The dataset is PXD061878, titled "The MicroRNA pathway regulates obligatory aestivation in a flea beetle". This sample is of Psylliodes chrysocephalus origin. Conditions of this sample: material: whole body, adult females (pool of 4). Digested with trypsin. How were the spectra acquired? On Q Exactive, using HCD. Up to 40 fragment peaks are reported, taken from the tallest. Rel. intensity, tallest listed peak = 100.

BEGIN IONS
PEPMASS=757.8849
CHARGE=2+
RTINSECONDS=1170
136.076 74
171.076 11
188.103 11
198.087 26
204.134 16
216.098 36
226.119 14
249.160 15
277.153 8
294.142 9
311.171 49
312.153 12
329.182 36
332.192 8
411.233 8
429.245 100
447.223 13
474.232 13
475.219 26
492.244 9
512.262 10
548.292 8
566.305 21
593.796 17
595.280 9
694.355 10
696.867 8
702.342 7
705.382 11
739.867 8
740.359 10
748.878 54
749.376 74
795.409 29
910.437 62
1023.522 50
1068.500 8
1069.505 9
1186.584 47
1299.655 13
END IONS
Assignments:
immonium Y 136.076
a2 188.103
b2-H2O 198.087
y2 204.134
b2 216.098
internal PQ 226.119
internal IY-CO 249.160
internal IY 277.153
b3-H2O 311.171
b3-NH3 312.153
b3 329.182
y3 332.192
y4-H2O 411.233
y4 429.245
b4-H2O 474.232
b4-NH3 475.219
b4 492.244
y9^2 512.262
y5 566.305
y10^2 593.796
b6-H2O 702.342
precursor-H2O^2 748.878
precursor-NH3^2 749.376
y7 795.409
y8 910.437
y9 1023.522
y10 1186.584
Peptide candidates: {"QSIYLDTQHPQGK": "99%"}
Modified residues: none | Chemical formula: C66H103N19O22 | Precursor mass error: +1.8 ppm | Explained intensity: 87% | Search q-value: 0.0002 | Taxon: Psylliodes chrysocephalus | Order not fixed by the main ion series: Q1-S2, T7-Q8, G12-K13